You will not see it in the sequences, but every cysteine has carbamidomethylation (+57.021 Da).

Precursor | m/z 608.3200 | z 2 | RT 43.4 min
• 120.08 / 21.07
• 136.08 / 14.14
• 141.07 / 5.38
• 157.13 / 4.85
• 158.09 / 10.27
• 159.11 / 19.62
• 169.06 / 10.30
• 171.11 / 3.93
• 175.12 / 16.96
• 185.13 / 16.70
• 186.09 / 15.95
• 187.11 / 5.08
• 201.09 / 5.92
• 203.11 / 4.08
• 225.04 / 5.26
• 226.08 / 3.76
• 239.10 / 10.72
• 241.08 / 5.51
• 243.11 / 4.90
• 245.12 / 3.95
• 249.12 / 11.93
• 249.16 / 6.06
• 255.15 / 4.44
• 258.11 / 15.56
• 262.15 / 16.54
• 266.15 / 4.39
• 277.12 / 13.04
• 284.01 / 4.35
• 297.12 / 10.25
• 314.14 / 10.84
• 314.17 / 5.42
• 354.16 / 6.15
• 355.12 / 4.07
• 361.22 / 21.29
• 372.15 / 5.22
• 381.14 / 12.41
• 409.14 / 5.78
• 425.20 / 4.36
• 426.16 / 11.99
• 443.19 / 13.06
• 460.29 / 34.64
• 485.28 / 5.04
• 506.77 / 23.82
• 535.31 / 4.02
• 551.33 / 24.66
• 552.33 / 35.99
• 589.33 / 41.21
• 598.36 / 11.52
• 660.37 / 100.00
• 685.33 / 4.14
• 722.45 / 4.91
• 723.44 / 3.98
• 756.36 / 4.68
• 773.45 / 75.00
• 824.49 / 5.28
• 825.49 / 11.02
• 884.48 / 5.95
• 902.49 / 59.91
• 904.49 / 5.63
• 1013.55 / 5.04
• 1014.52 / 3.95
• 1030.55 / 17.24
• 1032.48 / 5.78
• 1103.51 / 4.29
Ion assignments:
- y1, 175.12
- y2, 262.15
- y3, 361.22
- y4, 460.29
- y5, 589.33
- y6, 660.37
- y7, 773.45
- y8, 902.49
- y9, 1030.55
- b2, 186.09
- b3, 314.14
- b4, 443.19
- b7, 756.36
- y2-NH3, 245.12
- y8-H2O, 884.48
- y9-H2O++, 506.77
- b2-NH3, 169.06
- b3-NH3, 297.12
- b4-NH3, 426.16
- a2, 158.09
- internal LA-CO, 157.13
- internal VS-CO, 159.11
- internal LA, 185.13
- internal VS, 187.11
- internal AE, 201.09
- internal NQ, 243.11
- internal QE, 258.11
- internal NQE, 372.15
Hits:
1. ANQELAEVVSR [99%]
Mods: none
Formula: C50H86N16O19
Intensity explained: 67%
Backbone bonds with an ion: 9 of 10
Protein match: Arginase-2, mitochondrial (ARG2, P78540)
Location: 95-105
Species: Homo sapiens

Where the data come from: Sample origin: Homo sapiens. Fragmentation method: HCD.